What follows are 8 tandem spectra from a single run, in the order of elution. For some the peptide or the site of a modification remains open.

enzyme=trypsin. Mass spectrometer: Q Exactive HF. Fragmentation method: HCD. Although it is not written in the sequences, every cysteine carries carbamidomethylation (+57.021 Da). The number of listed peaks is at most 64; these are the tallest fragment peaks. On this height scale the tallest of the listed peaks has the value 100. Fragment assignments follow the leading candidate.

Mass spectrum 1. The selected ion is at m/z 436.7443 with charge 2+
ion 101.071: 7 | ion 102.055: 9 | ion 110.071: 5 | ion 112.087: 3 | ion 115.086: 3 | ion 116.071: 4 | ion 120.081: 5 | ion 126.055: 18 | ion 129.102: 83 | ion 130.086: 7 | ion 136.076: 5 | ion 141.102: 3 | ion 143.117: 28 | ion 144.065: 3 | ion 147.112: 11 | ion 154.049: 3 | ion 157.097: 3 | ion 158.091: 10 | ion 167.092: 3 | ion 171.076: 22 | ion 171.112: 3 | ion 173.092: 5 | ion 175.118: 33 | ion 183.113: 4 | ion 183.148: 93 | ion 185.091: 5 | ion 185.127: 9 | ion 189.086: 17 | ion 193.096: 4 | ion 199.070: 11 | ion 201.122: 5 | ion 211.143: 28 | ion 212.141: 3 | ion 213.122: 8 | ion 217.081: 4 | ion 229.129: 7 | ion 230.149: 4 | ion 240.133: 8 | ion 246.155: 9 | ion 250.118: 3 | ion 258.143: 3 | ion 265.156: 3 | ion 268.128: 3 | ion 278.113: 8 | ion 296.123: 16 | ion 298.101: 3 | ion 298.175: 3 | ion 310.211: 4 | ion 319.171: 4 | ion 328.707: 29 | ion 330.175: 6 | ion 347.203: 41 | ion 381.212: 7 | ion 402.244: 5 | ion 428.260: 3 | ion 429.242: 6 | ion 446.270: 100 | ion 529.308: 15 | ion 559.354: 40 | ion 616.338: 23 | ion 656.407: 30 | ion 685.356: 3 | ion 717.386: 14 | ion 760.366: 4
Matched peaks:
102.055,a1
112.087,immonium R-NH3
157.097,int(SP-CO)
158.091,y1-NH3
173.092,int(TA)
175.118,y1
183.113,int(VT-H2O)
183.148,int(PI-CO)
185.091,int(SP)
189.086,a2
199.070,b2-H2O
201.122,int(VT)
211.143,int(PI)
217.081,b2
229.129,y2-NH3
246.155,y2
296.123,b3-H2O
298.175,int(SPI)
310.211,int(PIV)
328.707,y6^2+
330.175,y3-NH3
347.203,y3
428.260,y4-H2O
429.242,y4-NH3
446.270,y4
559.354,y5
656.407,y6
Matches: {"ESPIVTAR": "confident, 98%"}

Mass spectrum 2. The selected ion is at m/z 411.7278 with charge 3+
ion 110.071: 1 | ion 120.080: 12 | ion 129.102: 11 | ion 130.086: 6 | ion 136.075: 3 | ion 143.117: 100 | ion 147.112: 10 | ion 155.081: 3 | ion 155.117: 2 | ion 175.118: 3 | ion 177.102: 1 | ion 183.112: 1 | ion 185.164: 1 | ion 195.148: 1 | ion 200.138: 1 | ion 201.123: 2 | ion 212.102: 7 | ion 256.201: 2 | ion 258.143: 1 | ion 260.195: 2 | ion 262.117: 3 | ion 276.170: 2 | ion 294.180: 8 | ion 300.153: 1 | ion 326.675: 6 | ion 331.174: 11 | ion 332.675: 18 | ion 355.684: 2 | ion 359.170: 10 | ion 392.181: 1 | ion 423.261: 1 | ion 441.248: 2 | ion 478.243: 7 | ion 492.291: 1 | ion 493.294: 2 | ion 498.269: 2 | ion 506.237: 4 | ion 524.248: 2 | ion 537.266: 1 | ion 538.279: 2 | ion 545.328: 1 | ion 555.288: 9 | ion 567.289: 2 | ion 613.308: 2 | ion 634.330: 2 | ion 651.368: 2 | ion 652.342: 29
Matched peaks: no ion series assigned
Matches: unassigned

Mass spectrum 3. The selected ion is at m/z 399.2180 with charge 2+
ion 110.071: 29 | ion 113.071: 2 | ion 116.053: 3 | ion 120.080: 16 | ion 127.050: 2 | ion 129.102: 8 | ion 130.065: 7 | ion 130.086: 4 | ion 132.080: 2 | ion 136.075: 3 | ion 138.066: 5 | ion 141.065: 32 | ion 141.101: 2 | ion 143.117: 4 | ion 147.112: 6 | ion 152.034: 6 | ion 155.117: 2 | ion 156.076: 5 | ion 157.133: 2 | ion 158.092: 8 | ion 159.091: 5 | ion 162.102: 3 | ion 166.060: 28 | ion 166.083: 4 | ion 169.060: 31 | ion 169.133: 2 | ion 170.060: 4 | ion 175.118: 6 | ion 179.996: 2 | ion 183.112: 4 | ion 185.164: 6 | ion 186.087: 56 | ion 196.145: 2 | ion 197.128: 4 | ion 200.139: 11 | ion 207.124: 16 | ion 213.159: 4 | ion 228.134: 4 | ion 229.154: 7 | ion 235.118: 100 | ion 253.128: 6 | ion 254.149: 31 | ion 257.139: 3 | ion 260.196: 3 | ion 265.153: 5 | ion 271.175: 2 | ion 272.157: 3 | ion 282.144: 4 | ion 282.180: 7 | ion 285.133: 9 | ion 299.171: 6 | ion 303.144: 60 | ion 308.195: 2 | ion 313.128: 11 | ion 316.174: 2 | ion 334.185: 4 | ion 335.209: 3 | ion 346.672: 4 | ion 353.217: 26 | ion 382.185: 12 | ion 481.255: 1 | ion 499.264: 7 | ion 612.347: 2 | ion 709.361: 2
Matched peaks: no ion series assigned
Matches: no confident match

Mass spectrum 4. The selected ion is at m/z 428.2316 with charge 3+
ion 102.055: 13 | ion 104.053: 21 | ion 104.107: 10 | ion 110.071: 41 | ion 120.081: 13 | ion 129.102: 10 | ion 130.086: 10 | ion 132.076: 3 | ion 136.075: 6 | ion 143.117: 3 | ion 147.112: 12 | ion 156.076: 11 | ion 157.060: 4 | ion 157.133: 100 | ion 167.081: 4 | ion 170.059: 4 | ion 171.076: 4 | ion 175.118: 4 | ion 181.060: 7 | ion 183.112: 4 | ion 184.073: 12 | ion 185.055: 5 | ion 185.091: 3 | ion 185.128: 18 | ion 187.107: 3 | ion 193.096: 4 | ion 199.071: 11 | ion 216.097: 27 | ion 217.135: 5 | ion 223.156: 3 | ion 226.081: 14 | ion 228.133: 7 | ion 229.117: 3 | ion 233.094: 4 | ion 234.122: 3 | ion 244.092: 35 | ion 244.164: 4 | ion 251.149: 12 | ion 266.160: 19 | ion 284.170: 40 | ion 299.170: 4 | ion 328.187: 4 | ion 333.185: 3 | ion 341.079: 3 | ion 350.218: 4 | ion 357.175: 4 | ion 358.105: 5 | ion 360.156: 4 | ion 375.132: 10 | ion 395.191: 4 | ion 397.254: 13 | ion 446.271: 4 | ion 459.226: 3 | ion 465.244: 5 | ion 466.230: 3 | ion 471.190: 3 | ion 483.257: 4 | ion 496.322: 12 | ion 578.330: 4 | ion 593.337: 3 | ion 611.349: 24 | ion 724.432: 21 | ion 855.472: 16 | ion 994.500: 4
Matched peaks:
102.055,immonium E
104.053,immonium M
110.071,immonium H
129.102,y1-H2O
130.086,y1-NH3
147.112,y1
157.133,a2
185.128,b2
216.097,int(NE-CO)
223.156,int(LH-CO)
226.081,int(NE-H2O)
228.133,int(LN)
229.117,int(LD)
244.092,int(NE)
251.149,int(LH)
266.160,y2-H2O
284.170,y2
299.170,b3
328.187,int(LDV)
350.218,int(VLH)
357.175,int(LNE)
360.156,int(MLD)
375.132,int(NEM)
397.254,y3
459.226,int(MLDV)
465.244,int(DVLH)
496.322,y4
593.337,y5-H2O
611.349,y5
724.432,y6
855.472,y7
Matches: {"ALNEMLDVLHK": "confident, 99%"}

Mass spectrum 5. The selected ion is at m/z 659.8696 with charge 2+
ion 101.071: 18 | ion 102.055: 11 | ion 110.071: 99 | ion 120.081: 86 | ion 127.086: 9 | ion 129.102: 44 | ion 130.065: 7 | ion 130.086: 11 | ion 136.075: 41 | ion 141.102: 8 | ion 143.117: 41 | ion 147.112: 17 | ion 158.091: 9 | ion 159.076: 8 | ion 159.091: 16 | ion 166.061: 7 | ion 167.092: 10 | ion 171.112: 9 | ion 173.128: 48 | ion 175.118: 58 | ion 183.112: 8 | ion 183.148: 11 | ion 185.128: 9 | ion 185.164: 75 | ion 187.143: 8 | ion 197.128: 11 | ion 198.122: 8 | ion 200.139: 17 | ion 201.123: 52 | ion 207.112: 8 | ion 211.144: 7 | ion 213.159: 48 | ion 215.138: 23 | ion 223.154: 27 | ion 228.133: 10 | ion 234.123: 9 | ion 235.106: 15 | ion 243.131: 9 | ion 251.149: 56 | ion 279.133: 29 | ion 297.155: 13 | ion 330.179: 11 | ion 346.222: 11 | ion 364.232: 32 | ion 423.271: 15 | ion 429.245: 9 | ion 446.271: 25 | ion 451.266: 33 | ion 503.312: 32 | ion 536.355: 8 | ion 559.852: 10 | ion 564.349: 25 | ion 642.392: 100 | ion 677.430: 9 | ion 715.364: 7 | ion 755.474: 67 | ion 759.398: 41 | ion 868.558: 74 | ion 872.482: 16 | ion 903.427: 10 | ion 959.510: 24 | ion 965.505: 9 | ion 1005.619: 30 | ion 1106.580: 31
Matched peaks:
120.081,immonium F
158.091,y1-NH3
175.118,y1
185.164,a2
213.159,b2
429.245,b4-H2O
446.271,y4
759.398,y7
872.482,y8
959.510,y9
1106.580,y10
Matches: {"LVFSITPDATVR": "probable, 95%"}
Probable second peptide in the scan: TVLHLIPSGILR/2 at m/z 659.91, with b2 201.123, b4 451.266, b5 564.349, y6 642.392, b6 677.430, y7 755.474, y8 868.558, y9 1005.619

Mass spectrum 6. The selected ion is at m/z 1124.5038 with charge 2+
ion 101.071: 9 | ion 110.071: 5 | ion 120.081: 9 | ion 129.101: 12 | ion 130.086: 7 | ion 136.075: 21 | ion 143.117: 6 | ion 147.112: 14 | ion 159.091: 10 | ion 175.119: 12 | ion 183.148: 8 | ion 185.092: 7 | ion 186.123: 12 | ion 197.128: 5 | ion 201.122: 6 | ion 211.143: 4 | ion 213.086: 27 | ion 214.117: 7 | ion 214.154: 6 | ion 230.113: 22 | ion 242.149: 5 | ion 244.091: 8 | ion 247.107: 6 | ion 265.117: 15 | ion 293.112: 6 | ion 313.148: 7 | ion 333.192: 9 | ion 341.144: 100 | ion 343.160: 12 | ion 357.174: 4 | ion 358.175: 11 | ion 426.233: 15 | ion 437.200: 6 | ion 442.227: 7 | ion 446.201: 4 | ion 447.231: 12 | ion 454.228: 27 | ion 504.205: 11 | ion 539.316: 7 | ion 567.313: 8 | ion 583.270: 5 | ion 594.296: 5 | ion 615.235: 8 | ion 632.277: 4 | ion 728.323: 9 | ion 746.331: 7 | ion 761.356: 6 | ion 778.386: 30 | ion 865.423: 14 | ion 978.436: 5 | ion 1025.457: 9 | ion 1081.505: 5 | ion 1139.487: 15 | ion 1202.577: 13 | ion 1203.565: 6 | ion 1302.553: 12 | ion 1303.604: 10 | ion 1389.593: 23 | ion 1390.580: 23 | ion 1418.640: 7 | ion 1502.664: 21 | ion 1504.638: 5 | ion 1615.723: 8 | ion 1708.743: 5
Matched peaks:
101.071,immonium Q
120.081,immonium F
129.101,y1-H2O
130.086,y1-NH3
136.075,immonium Y
147.112,y1
159.091,immonium W
265.117,a2
293.112,b2
333.192,y2
341.144,int(PDQ)
357.174,int(DQI)
446.201,int(PSFN)
447.231,y3
454.228,int(PDQI)
504.205,int(YPDQ)
567.313,int(PDQIL)
594.296,y4
615.235,b5-H2O
632.277,int(PSFNW)
728.323,b6-H2O
746.331,b6
761.356,y6-NH3
778.386,y6
865.423,y7
978.436,y16^2+
1025.457,y8
1139.487,y9
1302.553,y10
1389.593,y11
1502.664,y12
Matches: {"EYPDQILSYNCSPSFNWK": "confident, 99%"}

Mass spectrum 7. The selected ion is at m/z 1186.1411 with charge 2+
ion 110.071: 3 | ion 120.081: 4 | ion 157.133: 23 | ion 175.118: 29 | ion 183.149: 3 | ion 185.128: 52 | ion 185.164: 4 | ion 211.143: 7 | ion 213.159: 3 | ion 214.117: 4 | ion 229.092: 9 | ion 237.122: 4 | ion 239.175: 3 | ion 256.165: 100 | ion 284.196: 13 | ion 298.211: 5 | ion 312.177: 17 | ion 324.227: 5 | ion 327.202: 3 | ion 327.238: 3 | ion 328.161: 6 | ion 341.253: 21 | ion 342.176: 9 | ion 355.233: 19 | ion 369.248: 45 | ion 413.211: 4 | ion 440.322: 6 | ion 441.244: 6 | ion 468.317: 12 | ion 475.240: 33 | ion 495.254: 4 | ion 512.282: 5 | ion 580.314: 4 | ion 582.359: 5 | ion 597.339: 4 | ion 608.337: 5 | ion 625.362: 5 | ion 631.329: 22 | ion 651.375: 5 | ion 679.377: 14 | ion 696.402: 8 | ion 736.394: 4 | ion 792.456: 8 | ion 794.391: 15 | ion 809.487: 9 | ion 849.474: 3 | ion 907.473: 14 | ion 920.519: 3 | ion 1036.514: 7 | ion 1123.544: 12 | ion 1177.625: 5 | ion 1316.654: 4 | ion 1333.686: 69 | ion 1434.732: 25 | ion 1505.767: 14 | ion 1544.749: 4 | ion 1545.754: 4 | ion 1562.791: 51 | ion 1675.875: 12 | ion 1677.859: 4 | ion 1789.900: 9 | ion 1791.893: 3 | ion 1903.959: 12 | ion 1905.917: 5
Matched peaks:
110.071,immonium H
157.133,a2
175.118,y1
183.149,int(PL-CO)
185.128,b2
185.164,int(LV-CO)
211.143,int(PL)
213.159,int(LV)
214.117,int(VN)
229.092,int(NN)
256.165,b3
284.196,int(ALV)
298.211,int(IAL)
312.177,y2
327.202,int(LVN)
328.161,int(VNN)
341.253,a4
342.176,int(NNL)
369.248,b4
440.322,a5
441.244,int(LVNN)
468.317,b5
475.240,y3
582.359,b6
631.329,y5
679.377,b7-NH3
696.402,b7
792.456,b8-NH3
794.391,y6
809.487,b8
849.474,b9-NH3
907.473,y7
920.519,b10-NH3
1036.514,y8
1123.544,y9
1177.625,prec-NH3^2+
1316.654,y11-NH3
1333.686,y11
1434.732,y12
1505.767,y13
1545.754,y14-NH3
1562.791,y14
1675.875,y15
1903.959,y17
Matches: {"AIALVNNLGATPLSELYGVYHR": "confident, 99%"}

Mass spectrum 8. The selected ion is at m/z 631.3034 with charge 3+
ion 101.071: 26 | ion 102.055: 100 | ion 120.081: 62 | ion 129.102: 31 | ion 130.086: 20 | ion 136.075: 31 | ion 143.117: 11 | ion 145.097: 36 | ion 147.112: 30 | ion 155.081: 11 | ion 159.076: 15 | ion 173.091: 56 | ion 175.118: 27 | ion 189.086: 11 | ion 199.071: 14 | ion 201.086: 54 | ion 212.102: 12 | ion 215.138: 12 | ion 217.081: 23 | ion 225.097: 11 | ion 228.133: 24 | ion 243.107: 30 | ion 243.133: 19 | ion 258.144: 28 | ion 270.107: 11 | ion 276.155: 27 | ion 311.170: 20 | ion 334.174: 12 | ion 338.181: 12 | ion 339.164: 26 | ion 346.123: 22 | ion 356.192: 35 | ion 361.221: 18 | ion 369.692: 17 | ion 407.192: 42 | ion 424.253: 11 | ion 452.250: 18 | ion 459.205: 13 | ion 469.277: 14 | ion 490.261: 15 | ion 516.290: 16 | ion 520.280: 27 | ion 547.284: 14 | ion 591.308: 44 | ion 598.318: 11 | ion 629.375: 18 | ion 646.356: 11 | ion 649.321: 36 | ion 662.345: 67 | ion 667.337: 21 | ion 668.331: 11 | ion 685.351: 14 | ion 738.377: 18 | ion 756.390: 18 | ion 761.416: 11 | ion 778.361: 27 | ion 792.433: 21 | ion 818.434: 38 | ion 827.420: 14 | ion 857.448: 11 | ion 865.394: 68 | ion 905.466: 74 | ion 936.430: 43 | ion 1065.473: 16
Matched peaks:
101.071,a1
102.055,immonium E
129.102,y1-H2O
130.086,y1-NH3
147.112,y1
225.097,b2-H2O
243.107,b2
258.144,y2-H2O
276.155,y2
338.181,b3-H2O
339.164,b3-NH3
346.123,int(SEE)
356.192,b3
407.192,y3
452.250,b4-NH3
459.205,int(SEEL)
469.277,b4
520.280,y4
598.318,b5
649.321,y5
667.337,b6-H2O
685.351,b6
738.377,b7-H2O
756.390,b7
778.361,y6
827.420,b8
865.394,y7
936.430,y8
1065.473,y9
Matches: {"QNLIESAAEASEELMEK": "confident, 99%"}
Probable second peptide in the scan: TALNFVQTLSGVATEVSR/3 at m/z 631.67, with b2 173.091, y1 175.118, y3 361.221, y4 490.261, b5 547.284, y5 591.308, b6 646.356, y6 662.345, y7 761.416, y8 818.434, y9 905.466